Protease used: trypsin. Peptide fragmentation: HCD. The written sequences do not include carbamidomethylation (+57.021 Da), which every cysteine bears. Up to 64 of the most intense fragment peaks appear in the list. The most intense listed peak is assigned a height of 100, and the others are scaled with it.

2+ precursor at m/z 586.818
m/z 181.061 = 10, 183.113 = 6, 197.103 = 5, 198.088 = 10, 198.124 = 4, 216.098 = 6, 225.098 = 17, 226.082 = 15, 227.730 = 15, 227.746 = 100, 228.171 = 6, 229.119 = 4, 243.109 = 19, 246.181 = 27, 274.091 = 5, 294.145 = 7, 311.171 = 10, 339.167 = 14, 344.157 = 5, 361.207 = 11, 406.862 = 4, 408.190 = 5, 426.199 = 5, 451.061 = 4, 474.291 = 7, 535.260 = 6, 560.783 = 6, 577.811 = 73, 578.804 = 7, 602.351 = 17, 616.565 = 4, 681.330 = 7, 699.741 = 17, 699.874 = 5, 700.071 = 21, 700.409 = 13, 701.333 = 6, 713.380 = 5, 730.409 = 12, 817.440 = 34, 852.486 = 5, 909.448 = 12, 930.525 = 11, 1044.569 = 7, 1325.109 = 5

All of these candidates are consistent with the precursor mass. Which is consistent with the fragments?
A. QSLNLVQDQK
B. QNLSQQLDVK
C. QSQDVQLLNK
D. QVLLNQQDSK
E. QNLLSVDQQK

Option B. b and y ion matches: 3 for A, 9 for B, 3 for C, 1 for D and 4 for E.

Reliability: firm, 99%
Assigned peaks:
  246.181 y2
  361.207 y3
  474.291 y4
  602.351 y5
  730.409 y6
  817.440 y7
  930.525 y8
  1044.569 y9
  243.109 b2
  228.171 y2-H2O
  713.380 y6-NH3
  225.098 b2-H2O
  226.082 b2-NH3
  339.167 b3-NH3
  426.199 b4-NH3
  681.330 b6-H2O
  909.448 b8-H2O
  577.811 p-H2O++
  198.088 int. SQ-H2O
  216.098 int. SQ
  229.119 int. LD
  344.157 int. SQQ